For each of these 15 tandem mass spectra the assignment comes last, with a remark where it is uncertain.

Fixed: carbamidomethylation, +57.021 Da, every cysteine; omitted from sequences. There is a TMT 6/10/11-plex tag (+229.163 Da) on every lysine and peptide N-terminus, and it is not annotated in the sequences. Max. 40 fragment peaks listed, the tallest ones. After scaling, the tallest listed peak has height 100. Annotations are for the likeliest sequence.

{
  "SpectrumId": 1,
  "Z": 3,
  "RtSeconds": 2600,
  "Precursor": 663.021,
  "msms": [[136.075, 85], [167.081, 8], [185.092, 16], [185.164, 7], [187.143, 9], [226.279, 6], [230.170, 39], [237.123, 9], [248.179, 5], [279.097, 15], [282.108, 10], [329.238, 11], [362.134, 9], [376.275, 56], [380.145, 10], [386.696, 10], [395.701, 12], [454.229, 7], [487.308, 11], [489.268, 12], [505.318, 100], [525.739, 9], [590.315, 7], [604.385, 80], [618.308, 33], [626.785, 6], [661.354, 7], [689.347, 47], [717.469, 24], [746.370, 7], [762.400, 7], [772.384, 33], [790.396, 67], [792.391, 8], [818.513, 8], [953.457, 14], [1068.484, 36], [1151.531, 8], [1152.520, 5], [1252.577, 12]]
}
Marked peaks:
  376.275 y1
  505.318 y2
  604.385 y3
  717.469 y4
  818.513 y5
  329.238 b1
  489.268 b2
  618.308 b3
  689.347 b4
  790.396 b5
  953.457 b6
  1068.484 b7
  487.308 y2-H2O
  772.384 b5-H2O
  1151.531 b8-H2O
  1252.577 b9-H2O
  590.315 a3
  661.354 a4
  762.400 a5
  279.097 YD internal
  362.134 TYD-H2O internal
  380.145 TYD internal
  136.075 Y immonium
  230.170 tag ion
Call: VCEATYDTTLVEK - very strong, 99%
Elemental formula: C81[13C]8H145N17[15N]2O29S
Monoisotopic mass: 1986.0385 Da
Cleavages seen: 12 of 12
Observed mass: 1986.041 Da

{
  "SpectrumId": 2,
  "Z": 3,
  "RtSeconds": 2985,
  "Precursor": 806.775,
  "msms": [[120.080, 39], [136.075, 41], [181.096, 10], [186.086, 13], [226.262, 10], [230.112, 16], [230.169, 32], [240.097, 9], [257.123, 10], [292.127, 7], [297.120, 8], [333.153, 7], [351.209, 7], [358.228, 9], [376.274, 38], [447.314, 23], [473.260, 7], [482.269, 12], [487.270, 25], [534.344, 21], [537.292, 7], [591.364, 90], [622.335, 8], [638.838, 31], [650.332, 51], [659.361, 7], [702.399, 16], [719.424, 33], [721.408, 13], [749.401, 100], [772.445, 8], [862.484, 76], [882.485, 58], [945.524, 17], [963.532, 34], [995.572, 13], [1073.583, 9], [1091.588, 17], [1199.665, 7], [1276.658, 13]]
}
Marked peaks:
  376.274 y1
  447.314 y2
  534.344 y3
  591.364 y4
  719.424 y5
  882.485 y6
  995.572 y7
  1199.665 y9
  358.228 b1
  487.270 b2
  650.332 b3
  749.401 b4
  862.484 b5
  963.532 b6
  1091.588 b7
  702.399 y5-NH3
  351.209 y5-H2O 2+
  945.524 b6-H2O
  1073.583 b7-H2O
  622.335 a3
  721.408 a4
  186.086 QG internal
  230.112 TQ internal
  257.123 QQ internal
  292.127 YQ internal
  333.153 QGF internal
  120.080 F immonium
  136.075 Y immonium
  230.169 tag ion
Call: QEYVLTQQGFIYQGSAK - very strong, 99%
Elemental formula: C105[13C]8H174N24[15N]2O32
Monoisotopic mass: 2417.2997 Da
Cleavages seen: 15 of 16
Observed mass: 2417.303 Da

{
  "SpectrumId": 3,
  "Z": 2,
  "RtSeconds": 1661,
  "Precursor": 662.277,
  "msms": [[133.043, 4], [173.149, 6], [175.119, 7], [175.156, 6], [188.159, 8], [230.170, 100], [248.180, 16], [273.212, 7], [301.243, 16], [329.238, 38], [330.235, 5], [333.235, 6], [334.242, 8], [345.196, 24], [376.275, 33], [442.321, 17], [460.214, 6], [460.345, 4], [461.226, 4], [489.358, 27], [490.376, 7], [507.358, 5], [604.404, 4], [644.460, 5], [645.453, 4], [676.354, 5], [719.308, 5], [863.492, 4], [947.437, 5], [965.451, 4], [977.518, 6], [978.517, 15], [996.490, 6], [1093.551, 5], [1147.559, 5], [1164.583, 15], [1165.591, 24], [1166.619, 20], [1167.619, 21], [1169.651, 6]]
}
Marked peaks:
  175.119 y1
  133.043 C(cam) immonium
  230.170 tag ion
Call: YFCECCR - weak, 60%
Observed mass: 1322.539 Da

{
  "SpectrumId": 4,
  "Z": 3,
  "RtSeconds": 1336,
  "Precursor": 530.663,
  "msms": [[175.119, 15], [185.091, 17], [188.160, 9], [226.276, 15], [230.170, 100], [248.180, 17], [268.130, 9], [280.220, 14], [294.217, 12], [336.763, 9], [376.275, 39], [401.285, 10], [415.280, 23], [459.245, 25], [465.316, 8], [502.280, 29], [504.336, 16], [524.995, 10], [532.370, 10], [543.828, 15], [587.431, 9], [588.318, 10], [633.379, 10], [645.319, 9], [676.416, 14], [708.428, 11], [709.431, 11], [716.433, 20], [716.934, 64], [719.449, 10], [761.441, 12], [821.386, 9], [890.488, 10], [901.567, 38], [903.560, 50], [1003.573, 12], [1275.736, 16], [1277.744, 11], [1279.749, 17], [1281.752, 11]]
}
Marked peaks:
  376.275 y1
  504.336 y2
  633.379 y3
  761.441 y4
  890.488 y5
  1003.573 y6
  502.280 y6 2+
  587.431 b1
  294.217 b1 2+
  415.280 b3 2+
  543.828 b5 2+
  524.995 p-NH3 3+
  230.170 tag ion
Call: KLEQEQK - very strong, 99%
Elemental formula: C62[13C]12H127N14[15N]3O20
Monoisotopic mass: 1588.9757 Da
Cleavages seen: 6 of 6
Observed mass: 1588.967 Da

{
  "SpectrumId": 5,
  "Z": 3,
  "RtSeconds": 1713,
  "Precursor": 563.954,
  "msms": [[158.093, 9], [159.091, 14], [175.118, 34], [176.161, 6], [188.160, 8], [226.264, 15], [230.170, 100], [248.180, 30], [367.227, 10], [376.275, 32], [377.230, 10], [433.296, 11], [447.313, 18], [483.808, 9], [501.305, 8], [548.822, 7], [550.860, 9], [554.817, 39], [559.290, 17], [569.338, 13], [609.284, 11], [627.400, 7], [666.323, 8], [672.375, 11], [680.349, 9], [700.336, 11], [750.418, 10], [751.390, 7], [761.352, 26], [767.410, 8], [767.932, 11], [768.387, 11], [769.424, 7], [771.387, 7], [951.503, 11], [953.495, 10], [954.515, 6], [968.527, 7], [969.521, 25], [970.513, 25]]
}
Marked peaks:
  175.118 y1
  609.284 b8 2+
  666.323 b9 2+
  158.093 y1-NH3
  700.336 b4-NH3
  771.387 b5-NH3
  159.091 W immonium
  230.170 tag ion
Call: TDRDAWQDNALR - strong, 90%
Elemental formula: C68[13C]4H113N22[15N]O24
Monoisotopic mass: 1688.8433 Da
Cleavages seen: 3 of 11
Observed mass: 1688.840 Da

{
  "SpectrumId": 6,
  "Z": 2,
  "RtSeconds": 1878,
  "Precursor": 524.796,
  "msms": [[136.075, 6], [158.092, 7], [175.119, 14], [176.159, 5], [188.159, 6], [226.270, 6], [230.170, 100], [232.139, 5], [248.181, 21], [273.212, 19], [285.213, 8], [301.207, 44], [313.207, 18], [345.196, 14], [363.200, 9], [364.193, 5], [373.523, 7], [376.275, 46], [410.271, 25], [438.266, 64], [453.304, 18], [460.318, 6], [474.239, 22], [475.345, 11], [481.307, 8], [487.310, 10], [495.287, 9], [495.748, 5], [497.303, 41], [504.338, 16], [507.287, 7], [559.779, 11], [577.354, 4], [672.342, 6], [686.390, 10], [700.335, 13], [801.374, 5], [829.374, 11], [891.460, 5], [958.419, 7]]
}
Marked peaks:
  175.119 y1
  363.200 y3
  345.196 b1
  686.390 b4
  158.092 y1-NH3
  230.170 tag ion
Call: DLLDTSR - strong, 90%
Elemental formula: C41[13C]4H78N11[15N]O16
Monoisotopic mass: 1047.5763 Da
Cleavages seen: 3 of 6
Observed mass: 1047.577 Da

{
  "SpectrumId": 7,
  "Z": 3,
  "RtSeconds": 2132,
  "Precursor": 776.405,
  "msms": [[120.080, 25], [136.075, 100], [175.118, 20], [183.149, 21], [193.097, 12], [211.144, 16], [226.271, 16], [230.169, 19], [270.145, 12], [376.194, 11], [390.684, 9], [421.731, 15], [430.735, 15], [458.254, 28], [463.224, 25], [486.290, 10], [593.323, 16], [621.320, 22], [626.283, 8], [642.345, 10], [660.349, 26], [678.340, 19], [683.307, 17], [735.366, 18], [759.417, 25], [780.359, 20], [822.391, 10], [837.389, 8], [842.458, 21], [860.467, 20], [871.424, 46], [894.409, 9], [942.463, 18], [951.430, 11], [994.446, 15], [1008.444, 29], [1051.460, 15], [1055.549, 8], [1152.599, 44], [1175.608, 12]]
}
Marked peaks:
  175.118 y1
  871.424 y7
  942.463 y8
  1055.549 y9
  1152.599 y10
  486.290 b2
  660.349 b4
  759.417 b5
  860.467 b6
  1175.608 b9
  463.224 y8-NH3 2+
  642.345 b4-H2O
  842.458 b6-H2O
  230.169 tag ion
Call: QQSSVTVSEPLAPNQEEVR - very strong, 99%
Elemental formula: C95[13C]4H164N27[15N]O36
Monoisotopic mass: 2326.1968 Da
Cleavages seen: 9 of 18
Observed mass: 2326.193 Da

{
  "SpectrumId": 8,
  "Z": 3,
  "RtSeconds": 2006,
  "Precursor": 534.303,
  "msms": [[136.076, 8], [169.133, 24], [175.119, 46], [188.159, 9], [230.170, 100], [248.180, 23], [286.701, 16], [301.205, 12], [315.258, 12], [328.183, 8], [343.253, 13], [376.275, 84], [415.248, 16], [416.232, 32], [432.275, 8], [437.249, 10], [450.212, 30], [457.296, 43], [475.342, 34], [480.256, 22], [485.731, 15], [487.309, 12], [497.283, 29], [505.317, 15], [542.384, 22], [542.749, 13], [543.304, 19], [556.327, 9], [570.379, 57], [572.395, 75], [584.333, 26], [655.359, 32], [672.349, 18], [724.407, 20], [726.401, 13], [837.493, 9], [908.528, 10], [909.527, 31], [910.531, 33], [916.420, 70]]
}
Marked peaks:
  376.275 y1
  475.342 y2
  572.395 y3
  286.701 y3 2+
  301.205 b1
  415.248 b2
  543.304 b3
  672.349 b4
  916.420 b6
  230.170 tag ion
Call: ANQEEDIPVK - very strong, 99%
Elemental formula: C64[13C]8H119N15[15N]2O23
Monoisotopic mass: 1599.8874 Da
Cleavages seen: 8 of 9
Observed mass: 1599.887 Da

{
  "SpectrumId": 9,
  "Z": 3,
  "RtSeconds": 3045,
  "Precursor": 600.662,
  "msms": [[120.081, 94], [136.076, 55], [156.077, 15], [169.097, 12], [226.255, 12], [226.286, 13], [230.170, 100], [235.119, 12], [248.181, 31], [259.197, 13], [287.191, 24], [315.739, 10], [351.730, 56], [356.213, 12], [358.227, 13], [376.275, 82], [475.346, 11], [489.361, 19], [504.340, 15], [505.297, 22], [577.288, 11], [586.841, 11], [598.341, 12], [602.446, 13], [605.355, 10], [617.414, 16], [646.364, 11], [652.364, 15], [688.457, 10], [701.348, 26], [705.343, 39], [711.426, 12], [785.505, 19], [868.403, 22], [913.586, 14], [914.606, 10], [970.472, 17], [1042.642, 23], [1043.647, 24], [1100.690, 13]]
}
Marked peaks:
  376.275 y1
  504.340 y2
  617.414 y3
  688.457 y4
  785.505 y5
  577.288 b3
  705.343 b4
  868.403 b5
  120.081 F immonium
  136.076 Y immonium
  230.170 tag ion
Call: MSEQYFPALQK - very strong, 99%
Elemental formula: C77[13C]8H132N16[15N]2O22S
Monoisotopic mass: 1798.9693 Da
Cleavages seen: 8 of 10
Observed mass: 1798.964 Da

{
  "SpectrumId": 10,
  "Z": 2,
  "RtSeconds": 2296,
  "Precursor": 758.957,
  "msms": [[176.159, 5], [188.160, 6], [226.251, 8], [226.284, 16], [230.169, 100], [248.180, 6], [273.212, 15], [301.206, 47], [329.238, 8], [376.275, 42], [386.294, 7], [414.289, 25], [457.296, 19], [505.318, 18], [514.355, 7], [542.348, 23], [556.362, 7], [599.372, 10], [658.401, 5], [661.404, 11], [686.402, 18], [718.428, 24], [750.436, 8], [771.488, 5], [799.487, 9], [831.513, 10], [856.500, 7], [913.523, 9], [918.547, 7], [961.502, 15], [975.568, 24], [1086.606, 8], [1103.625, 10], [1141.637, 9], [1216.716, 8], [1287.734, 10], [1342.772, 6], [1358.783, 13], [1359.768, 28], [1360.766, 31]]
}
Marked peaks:
  376.275 y1
  505.318 y2
  661.404 y4
  718.428 y5
  831.513 y6
  918.547 y7
  975.568 y8
  1103.625 y9
  1216.716 y10
  301.206 b1
  414.289 b2
  542.348 b3
  599.372 b4
  686.402 b5
  799.487 b6
  856.500 b7
  913.523 b8
  1141.637 b10
  1086.606 y9-NH3
  273.212 a1
  386.294 a2
  514.355 a3
  771.488 a6
  750.436 p-NH3 2+
  230.169 tag ion
Call: ALQGSLGGVEK - very strong, 99%
Elemental formula: C61[13C]8H119N15[15N]2O20
Monoisotopic mass: 1515.9026 Da
Cleavages seen: 10 of 10
Observed mass: 1515.899 Da

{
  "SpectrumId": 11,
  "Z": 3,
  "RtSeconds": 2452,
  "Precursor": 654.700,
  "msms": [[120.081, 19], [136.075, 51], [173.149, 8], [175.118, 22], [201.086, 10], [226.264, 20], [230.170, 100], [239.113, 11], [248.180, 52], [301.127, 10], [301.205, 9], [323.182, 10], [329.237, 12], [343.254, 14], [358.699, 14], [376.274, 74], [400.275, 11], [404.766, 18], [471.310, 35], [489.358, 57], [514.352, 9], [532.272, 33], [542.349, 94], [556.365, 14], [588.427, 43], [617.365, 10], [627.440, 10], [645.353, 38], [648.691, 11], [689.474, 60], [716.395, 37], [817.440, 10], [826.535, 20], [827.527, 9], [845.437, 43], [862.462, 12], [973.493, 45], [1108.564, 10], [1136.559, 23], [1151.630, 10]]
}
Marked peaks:
  376.274 y1
  489.358 y2
  588.427 y3
  689.474 y4
  826.535 y5
  301.205 b1
  532.272 b3
  645.353 b4
  716.395 b5
  845.437 b6
  973.493 b7
  1136.559 b8
  404.766 y5-H2O 2+
  617.365 a4
  817.440 a6
  1108.564 a8
  648.691 p-H2O 3+
  201.086 AE internal
  239.113 HT internal
  301.127 YH internal
  136.075 Y immonium
  230.170 tag ion
Call: AACIAEQYHTVLK - very strong, 99%
Elemental formula: C82[13C]8H146N20[15N]2O24S
Monoisotopic mass: 1961.0810 Da
Cleavages seen: 11 of 12
Observed mass: 1961.078 Da

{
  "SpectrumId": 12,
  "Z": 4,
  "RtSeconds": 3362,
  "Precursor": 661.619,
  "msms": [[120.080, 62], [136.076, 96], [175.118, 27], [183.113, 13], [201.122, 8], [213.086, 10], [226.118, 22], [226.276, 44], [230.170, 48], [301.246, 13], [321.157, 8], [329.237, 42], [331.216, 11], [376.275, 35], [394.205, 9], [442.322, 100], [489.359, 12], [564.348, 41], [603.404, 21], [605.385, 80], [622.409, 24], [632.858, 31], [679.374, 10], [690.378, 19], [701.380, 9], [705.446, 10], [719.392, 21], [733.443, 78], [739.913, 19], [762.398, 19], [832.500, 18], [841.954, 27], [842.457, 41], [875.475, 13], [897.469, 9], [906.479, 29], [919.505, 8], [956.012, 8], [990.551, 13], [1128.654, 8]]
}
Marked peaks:
  175.118 y1
  564.348 y4
  679.374 y5
  632.858 y8 2+
  690.378 y9 2+
  739.913 y10 2+
  841.954 y12 2+
  906.479 y13 2+
  956.012 y14 2+
  329.237 b1
  442.322 b2
  605.385 b3
  733.443 b4
  832.500 b5
  321.157 y2-NH3
  897.469 y13-H2O 2+
  301.246 a1
  705.446 a4
  701.380 DKNN internal
  120.080 F immonium
  136.076 Y immonium
  230.170 tag ion
  842.457 y12 2+ 13C
Call: VLYQVEGFVDKNNDLLYR - very strong, 99%
Elemental formula: C116[13C]8H193N27[15N]2O34
Monoisotopic mass: 2642.4474 Da
Cleavages seen: 12 of 17
Observed mass: 2642.447 Da

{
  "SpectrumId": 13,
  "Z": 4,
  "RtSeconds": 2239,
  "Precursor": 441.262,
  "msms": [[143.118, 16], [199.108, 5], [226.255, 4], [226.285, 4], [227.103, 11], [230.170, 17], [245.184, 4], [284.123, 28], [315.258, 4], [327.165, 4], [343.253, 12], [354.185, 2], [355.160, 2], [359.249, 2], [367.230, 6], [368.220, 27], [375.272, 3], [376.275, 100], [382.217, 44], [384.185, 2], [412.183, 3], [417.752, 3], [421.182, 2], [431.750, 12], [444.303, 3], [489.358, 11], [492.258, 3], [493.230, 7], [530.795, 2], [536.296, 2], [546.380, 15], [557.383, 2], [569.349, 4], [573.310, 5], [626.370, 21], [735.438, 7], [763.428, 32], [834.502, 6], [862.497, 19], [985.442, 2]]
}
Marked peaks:
  376.275 y1
  489.358 y2
  245.184 y2 2+
  546.380 y3
  343.253 b1
  569.349 b3
  626.370 b4
  763.428 b5
  382.217 b5 2+
  862.497 b6
  431.750 b6 2+
  573.310 b9 2+
  359.249 y1-NH3
  315.258 a1
  735.438 a5
  834.502 a6
  199.108 PE-CO internal
  227.103 PE internal
  284.123 PEG internal
  355.160 PEGA internal
  412.183 PEGAG internal
  421.182 PEGH internal
  230.170 tag ion
Call: LPEGHVPEGAGLK - very strong, 99%
Elemental formula: C74[13C]8H134N18[15N]2O22
Monoisotopic mass: 1761.0191 Da
Cleavages seen: 9 of 12
Observed mass: 1761.019 Da

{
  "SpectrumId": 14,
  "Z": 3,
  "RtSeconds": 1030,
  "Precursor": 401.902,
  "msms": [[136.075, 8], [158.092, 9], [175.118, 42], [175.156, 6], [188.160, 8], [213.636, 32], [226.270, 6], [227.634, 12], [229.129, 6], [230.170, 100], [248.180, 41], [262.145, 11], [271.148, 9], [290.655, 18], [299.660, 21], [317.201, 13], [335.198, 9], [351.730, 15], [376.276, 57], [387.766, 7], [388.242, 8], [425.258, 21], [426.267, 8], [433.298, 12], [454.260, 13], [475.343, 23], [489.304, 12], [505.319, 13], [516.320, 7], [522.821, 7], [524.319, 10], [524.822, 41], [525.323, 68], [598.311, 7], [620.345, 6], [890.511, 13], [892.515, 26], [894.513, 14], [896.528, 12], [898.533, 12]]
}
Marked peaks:
  376.276 y1
  475.343 y2
  317.201 b1
  454.260 b2
  227.634 b2 2+
  271.148 b3 2+
  598.311 b4
  299.660 b4 2+
  262.145 b3-H2O 2+
  290.655 b4-H2O 2+
  426.267 a2
  230.170 tag ion
Call: SHSGMVK - very strong, 99%
Elemental formula: C46[13C]8H92N12[15N]2O14S
Monoisotopic mass: 1202.6847 Da
Cleavages seen: 6 of 6
Observed mass: 1202.684 Da

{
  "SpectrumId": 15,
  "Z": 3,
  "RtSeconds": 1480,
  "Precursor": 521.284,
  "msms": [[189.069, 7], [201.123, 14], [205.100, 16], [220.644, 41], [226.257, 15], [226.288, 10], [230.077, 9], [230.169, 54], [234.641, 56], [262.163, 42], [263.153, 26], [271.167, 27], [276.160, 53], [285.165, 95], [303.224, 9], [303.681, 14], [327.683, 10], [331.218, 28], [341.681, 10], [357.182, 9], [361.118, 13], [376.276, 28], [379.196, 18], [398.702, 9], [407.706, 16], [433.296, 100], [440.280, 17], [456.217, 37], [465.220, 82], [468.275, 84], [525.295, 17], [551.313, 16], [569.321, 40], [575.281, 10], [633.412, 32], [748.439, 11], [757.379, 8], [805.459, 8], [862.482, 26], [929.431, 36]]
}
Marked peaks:
  376.276 y1
  433.296 y2
  633.412 y4
  748.439 y5
  805.459 y6
  862.482 y7
  331.218 b1
  468.275 b2
  234.641 b2 2+
  569.321 b3
  285.165 b3 2+
  757.379 b5
  379.196 b5 2+
  407.706 b6 2+
  929.431 b7
  465.220 b7 2+
  551.313 b3-H2O
  276.160 b3-H2O 2+
  341.681 b4-H2O 2+
  398.702 b6-H2O 2+
  456.217 b7-H2O 2+
  303.224 a1
  440.280 a2
  189.069 MG internal
  201.123 LS internal
  230.077 GGD internal
  361.118 MGGD internal
  230.169 tag ion
Call: THTMGGDLSGK - very strong, 99%
Elemental formula: C60[13C]8H114N16[15N]2O21S
Monoisotopic mass: 1560.8336 Da
Cleavages seen: 9 of 10
Observed mass: 1560.830 Da

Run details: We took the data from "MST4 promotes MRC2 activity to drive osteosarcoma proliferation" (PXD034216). The sample comes from Homo sapiens. Sample details: strain: SaOS-2; material: osteosarcoma cells; tmt mix: MST4 overexpression and empty vector control, three replicates each. The protease used was trypsin. Instrument: Orbitrap Fusion, HCD.